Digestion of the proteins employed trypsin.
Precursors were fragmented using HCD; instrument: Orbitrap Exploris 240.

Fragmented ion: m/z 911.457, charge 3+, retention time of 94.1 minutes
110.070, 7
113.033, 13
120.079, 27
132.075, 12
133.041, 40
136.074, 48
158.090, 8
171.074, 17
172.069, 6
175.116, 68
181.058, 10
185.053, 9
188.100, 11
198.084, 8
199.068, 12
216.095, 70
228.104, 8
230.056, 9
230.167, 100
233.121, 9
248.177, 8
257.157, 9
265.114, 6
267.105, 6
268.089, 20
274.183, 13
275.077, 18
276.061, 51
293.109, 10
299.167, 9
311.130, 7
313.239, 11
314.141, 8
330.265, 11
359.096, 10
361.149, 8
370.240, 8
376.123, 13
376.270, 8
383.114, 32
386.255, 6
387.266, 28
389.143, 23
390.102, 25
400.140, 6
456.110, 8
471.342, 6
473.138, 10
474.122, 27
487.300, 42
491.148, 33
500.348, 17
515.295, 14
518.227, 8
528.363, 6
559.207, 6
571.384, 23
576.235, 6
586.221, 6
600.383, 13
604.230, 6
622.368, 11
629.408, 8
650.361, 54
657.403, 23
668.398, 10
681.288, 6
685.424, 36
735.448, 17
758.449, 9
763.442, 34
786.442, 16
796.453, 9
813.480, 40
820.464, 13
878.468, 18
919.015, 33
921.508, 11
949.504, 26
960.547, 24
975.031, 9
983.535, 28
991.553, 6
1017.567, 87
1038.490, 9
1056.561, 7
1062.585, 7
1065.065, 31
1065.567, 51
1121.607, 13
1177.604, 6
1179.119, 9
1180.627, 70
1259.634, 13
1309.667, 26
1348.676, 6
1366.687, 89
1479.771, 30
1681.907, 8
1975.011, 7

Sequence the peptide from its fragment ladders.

The precursor appears at m/z 911.457 with charge 3+; its neutral mass is 2731.349 Da.

y series, read from the C-terminus, beginning at water plus a proton (19.018):
y1 175.116: +156.098 = R
y2 274.183: +99.067 = V
y3 387.266: +113.083 = L/I
y4 500.348: +113.082 = L/I
y5 571.384: +71.036 = A
y6 685.424: +114.040 = N
y7 813.480: +128.056 = Q
y8 960.547: +147.067 = F
y9 1017.567: +57.020 = G
y10 1180.627: +163.060 = Y
y11 1309.667: +129.040 = E
y13 1479.771: +170.104 = a gap that may be A + V, or G + L/I (this step gives no order)
Whole peptide (MH+) minus the last y ion: 1252.59 = a gap that this step does not resolve

b ladder, read from the N-terminal end, beginning with a proton (1.007):
b2 216.095: +215.088 = a gap that may be N + T, or Q + S (this step gives no order)
b3 376.123: +160.028 = C(+57.02)
b4 491.148: +115.025 = D
b5 604.230: +113.082 = L/I

b 604.230 plus y 1479.771 differs from the neutral mass plus two protons by 649.36 = a gap that this step does not resolve

Result: <gap 215.088>C(cam)DL<gap 649.36><gap 170.104>EYGFQNALLVR, incomplete where a mass is shown. L = Leu or Ile.

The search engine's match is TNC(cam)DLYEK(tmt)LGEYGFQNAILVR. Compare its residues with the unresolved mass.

Gap 215.088 -> TN (215.091)
Gap 649.36 -> YEK(tmt) (649.364)
Gap 170.104 -> LG (170.106)
Peptide mass: 2731.384 Da (calculated).

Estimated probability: 0.99
Interpreted peaks: y_1 (175.116) | y_2 (274.183) | y_3 (387.266) | y_4 (500.348) | y_5 (571.384) | y_6 (685.424) | y_7 (813.480) | y_8 (960.547) | y_9 (1017.567) | y_10 (1180.627) | y_11 (1309.667) | y_13 (1479.771) | y_14²⁺ (919.015) | y_15²⁺ (983.535) | y_16²⁺ (1065.065) | y_17²⁺ (1121.607) | y_18²⁺ (1179.119) | b_2 (216.095) | b_3 (376.123) | b_4 (491.148) | b_5 (604.230) | y_1-NH3 (158.090) | y_2-NH3 (257.157) | y_3-NH3 (370.240) | y_6-NH3 (668.398) | y_7-NH3 (796.453) | y_15-NH3²⁺ (975.031) | y_16-NH3²⁺ (1056.561) | b_2-H2O (198.084) | b_2-NH3 (199.068) | b_3-NH3 (359.096) | b_4-H2O (473.138) | b_4-NH3 (474.122) | b_5-H2O (586.221) | a_2 (188.100) | a_5 (576.235) | int. YE-CO (265.114) | int. NC(cam) (275.077) | int. C(cam)D (276.061) | int. YE (293.109) | int. NAI (299.167) | int. QNA (314.141) | int. C(cam)DL (389.143) | int. NC(cam)D (390.102) | int. K(tmt)L (471.342) | int. EK(tmt) (487.300) | int. K(tmt)LG (528.363) | int. EK(tmt)L (600.383) | int. YEK(tmt) (650.361) | int. EK(tmt)LG (657.403) | int. LYEK(tmt) (763.442) | immonium F (120.079) | immonium C(cam) (133.041) | immonium Y (136.074) | cleaved tag (230.167) | y_16²⁺ iso1 (1065.567)